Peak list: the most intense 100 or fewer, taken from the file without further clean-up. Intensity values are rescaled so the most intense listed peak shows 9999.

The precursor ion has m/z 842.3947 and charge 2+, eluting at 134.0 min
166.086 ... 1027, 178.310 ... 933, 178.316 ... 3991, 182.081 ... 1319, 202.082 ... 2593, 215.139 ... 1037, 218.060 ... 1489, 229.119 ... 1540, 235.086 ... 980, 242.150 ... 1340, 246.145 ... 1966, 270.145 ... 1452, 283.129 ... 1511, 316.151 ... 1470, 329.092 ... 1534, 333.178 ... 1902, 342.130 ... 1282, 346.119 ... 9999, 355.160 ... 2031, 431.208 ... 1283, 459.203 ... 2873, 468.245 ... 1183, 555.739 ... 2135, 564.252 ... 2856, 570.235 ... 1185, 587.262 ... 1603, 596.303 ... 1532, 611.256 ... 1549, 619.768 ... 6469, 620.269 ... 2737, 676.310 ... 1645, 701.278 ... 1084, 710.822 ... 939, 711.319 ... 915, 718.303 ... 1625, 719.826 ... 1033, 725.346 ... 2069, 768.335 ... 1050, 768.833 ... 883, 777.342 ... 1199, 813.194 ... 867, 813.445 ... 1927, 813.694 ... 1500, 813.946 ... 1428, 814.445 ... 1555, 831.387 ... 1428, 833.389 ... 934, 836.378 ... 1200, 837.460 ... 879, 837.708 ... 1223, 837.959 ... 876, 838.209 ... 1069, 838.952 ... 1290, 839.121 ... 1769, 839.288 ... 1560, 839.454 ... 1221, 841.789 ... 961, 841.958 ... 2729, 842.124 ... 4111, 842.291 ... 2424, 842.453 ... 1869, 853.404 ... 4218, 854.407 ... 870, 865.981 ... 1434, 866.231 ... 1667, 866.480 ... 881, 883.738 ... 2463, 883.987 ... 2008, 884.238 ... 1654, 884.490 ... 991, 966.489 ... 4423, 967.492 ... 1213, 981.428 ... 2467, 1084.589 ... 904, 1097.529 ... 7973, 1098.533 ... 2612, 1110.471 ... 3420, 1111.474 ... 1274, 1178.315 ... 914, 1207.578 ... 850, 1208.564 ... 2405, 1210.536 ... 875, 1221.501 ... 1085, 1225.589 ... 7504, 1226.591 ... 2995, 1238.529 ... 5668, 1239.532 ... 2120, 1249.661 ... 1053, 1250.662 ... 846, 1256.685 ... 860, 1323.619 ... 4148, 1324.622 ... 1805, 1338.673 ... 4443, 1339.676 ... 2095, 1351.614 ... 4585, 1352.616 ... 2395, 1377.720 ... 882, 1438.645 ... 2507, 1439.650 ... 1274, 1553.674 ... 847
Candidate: C[Carbamidomethyl]GQLQMIQEQISNL and a sodium ion in place of a proton (+21.982 Da), position not fixed by the fragments (probable)
Protein match: Keratin, type I cytoskeletal 9 (KRT9, P35527); Position in protein: 406-419; Taxon: Homo sapiens
Fragment ions: 202.082 = internal SN, 218.060 = b2, 229.119 = y2-NH3, 242.150 = internal QL, 246.145 = y2, 316.151 = y3-NH3, 329.092 = b3-NH3, 333.178 = y3, 346.119 = b3, 431.208 = a4, 459.203 = b4, 570.235 = b5-NH3, 587.262 = b5, 701.278 = b6-NH3, 718.303 = b6, 725.346 = y6, 831.387 = b7, 833.389 = precursor-H2O++, 836.378 = y7-NH3, 853.404 = y7, 854.407 = y7 isotope, 966.489 = y8, 967.492 = y8 isotope, 1097.529 = y9, 1098.533 = y9 isotope, 1110.471 = b9, 1111.474 = b9 isotope, 1207.578 = y10-H2O, 1208.564 = y10-NH3, 1210.536 = a10, 1221.501 = b10-NH3, 1225.589 = y10, 1226.591 = y10 isotope, 1238.529 = b10, 1239.532 = b10 isotope, 1323.619 = a11, 1324.622 = a11 isotope, 1338.673 = y11, 1339.676 = y11 isotope, 1351.614 = b11, 1352.616 = b11 isotope, 1438.645 = b12, 1439.650 = b12 isotope

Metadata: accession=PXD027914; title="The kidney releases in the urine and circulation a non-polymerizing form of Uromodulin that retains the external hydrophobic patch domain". Sample from Homo sapiens. Experimental condition: method: Orbitrap Fusion Lumos, chymotrypsin digest, EThcD. Proteolysis was carried out with chymotrypsin. Fragmentation | HCD.